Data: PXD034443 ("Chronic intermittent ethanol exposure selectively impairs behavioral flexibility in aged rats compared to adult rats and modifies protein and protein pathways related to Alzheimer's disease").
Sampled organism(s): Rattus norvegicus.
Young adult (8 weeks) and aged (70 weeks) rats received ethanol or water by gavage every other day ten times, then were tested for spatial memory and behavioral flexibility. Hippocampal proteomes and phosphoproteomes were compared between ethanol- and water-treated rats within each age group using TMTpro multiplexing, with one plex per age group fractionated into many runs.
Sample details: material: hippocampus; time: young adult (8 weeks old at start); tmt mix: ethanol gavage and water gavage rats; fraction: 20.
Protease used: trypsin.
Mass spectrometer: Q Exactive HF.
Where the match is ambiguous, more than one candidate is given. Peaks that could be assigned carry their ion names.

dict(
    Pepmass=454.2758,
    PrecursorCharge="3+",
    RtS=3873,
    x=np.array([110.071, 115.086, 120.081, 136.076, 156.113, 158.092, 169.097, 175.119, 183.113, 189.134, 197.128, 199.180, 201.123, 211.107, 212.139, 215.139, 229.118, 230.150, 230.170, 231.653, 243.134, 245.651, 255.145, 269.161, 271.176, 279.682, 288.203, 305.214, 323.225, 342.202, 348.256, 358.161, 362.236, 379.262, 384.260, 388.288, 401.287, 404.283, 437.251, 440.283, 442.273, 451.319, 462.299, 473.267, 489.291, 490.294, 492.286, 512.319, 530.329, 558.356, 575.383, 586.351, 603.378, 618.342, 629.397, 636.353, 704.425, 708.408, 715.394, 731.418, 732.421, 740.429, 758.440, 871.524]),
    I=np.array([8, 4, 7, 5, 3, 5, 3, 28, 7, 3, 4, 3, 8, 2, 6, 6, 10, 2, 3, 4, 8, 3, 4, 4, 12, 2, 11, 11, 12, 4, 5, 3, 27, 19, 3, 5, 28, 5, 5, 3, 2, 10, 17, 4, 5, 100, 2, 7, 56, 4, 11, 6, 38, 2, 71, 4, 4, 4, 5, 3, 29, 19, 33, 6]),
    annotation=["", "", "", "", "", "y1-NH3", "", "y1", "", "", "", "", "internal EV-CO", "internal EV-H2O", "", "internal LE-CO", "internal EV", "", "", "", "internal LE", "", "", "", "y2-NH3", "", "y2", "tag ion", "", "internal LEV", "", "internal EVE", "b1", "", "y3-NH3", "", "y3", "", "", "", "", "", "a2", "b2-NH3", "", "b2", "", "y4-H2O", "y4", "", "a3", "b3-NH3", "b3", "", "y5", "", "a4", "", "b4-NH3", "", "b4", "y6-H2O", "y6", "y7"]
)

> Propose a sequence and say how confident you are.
{"(+304.21)-GQLEVEIIR": "99%"}

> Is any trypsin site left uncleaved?
No.

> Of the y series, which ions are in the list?
y1, y2, y3, y4, y5, y6 and y7.